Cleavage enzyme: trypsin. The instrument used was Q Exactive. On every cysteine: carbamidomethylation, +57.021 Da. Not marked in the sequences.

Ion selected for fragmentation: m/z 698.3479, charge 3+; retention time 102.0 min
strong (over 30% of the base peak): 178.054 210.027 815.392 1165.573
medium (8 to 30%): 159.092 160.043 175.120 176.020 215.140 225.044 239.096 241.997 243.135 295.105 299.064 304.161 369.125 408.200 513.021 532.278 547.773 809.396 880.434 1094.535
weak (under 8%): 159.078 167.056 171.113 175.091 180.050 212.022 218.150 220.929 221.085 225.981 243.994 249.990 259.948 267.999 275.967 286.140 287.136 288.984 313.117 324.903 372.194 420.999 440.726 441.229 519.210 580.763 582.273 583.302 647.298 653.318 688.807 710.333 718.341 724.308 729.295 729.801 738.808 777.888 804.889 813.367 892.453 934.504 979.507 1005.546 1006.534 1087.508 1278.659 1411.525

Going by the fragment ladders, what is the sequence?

Converting the precursor at m/z 698.3479 (3+) to neutral mass gives 2092.022 Da.

From the C-terminus, the y series, with water plus one proton (19.018) as its origin:
y1 175.120: +156.102 = R
y2 304.161: +129.041 = E
y4 532.278: +228.117 = a mass that would fit D + L/I, or E + V
y5 647.298: +115.020 = D
y6 718.341: +71.043 = A
y7 815.392: +97.051 = P
Final y -> MH+: 1277.64 = a gap of unknown composition

Series: b; read from: N-terminus; start: a proton (1.007):
b ion 582.273: +581.266 = a gap of unknown composition
b ion 653.318: +71.045 = A
b ion 710.333: +57.015 = G
b ion 809.396: +99.063 = V
b ion 880.434: +71.038 = A
b ion 979.507: +99.073 = V
b ion 1094.535: +115.028 = D
b ion 1165.573: +71.038 = A
b ion 1278.659: +113.086 = L/I

Reading, N- to C-terminus: <581.266>AGVAVDALPAD<228.117>ER (unresolved stretches are given as masses). L stands for leucine or isoleucine, which have the same mass.

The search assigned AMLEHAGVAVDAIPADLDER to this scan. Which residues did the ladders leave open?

581.266 Da is AMLEH, whose residues add up to 581.263.
228.117 Da is LD, whose residues add up to 228.111.
Calculated mass 2092.026 Da; observed 2092.022 Da.

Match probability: 99%
Fragment ions: [(175.120, "y_1"), (304.161, "y_2"), (532.278, "y_4"), (647.298, "y_5"), (718.341, "y_6"), (815.392, "y_7"), (408.200, "y_7^2+"), (582.273, "b_5"), (653.318, "b_6"), (710.333, "b_7"), (809.396, "b_8"), (880.434, "b_9"), (440.726, "b_9^2+"), (979.507, "b_10"), (1094.535, "b_11"), (547.773, "b_11^2+"), (1165.573, "b_12"), (1278.659, "b_13"), (287.136, "y_2-NH3"), (175.091, "a_2"), (171.113, "internal VA"), (215.140, "internal LE-CO"), (243.135, "internal LE"), (286.140, "internal AVD")]